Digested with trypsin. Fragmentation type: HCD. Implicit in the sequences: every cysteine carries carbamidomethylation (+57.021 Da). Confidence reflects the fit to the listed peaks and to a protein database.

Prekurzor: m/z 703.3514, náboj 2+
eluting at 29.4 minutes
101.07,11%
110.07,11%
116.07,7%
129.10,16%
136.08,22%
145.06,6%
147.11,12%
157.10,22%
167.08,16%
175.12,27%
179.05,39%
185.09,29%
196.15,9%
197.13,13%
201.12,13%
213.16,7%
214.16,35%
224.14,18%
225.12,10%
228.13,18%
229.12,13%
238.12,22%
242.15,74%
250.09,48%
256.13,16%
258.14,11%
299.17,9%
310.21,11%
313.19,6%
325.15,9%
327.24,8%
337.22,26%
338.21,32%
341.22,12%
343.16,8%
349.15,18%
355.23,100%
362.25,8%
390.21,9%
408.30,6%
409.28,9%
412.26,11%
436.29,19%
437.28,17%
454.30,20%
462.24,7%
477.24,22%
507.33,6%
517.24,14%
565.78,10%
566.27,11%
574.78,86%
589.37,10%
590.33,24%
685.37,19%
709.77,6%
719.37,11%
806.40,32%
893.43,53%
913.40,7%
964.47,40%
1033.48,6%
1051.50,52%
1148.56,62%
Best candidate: SGLPSASSELSQSR - high, 99%
Mods: none; Molecular formula: C56H96N18O24; Theoretical neutral mass: 1404.6845 Da; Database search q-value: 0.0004; Observed mass: 1404.688 Da
Annotated peaks:
101.07	Imm-Q
145.06	b2
175.12	y1
238.12	internal PSA-H2O
256.13	internal PSA
258.14	b3
343.16	internal PSAS
390.21	y3
477.24	y4
565.78	y11-H2O^2
566.27	y11-NH3^2
574.78	y11^2
590.33	y5
719.37	y6
806.40	y7
893.43	y8
964.47	y9
1033.48	y10-H2O
1051.50	y10
1148.56	y11